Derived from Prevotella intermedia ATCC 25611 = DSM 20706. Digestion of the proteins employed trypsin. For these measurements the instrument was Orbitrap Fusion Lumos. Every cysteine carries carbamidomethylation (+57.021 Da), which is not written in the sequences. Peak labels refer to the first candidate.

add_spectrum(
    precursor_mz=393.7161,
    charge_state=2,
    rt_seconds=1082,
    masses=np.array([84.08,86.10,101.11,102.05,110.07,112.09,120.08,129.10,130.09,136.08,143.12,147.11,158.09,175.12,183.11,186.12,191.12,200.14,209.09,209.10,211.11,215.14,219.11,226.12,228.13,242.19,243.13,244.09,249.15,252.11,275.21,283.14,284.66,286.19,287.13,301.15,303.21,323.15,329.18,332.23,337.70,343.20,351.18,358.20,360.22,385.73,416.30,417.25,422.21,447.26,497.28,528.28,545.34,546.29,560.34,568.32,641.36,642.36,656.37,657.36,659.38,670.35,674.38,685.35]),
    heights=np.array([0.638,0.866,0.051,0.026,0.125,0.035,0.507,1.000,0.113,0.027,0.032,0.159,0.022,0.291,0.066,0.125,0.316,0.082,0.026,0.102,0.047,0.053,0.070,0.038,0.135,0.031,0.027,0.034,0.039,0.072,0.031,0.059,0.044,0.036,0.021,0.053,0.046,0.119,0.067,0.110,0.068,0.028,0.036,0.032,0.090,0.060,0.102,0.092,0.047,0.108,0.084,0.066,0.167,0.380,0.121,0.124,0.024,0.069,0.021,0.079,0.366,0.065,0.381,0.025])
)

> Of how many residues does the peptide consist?
Residue count: 7.

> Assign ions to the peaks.
147.11 [y1], 360.22 [y3], 497.28 [y4], 249.15 [y4(2+)], 568.32 [y5], 284.66 [y5(2+)], 358.20 [y6(2+)], 219.11 [b2], 129.10 [y1-18], 130.09 [y1-17], 343.20 [y3-17], 191.12 [a2], 323.15 [internal AHN], 351.18 [internal HNV], 422.21 [internal AHNV], 84.08 [imm. K-17], 101.11 [imm. K], 110.07 [imm. H], 120.08 [imm. F]

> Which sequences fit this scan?
- AFAHNVK [almost certain, 98%]

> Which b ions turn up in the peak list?
b2.

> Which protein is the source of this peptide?
4-hydroxy-tetrahydrodipicolinate reductase (dapB, A0A2D3L6X0), residues 65 to 71 (shared; other genes: 1).

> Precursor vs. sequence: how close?
Referenced to the computed m/z of 393.7165, the error is -1.0 ppm.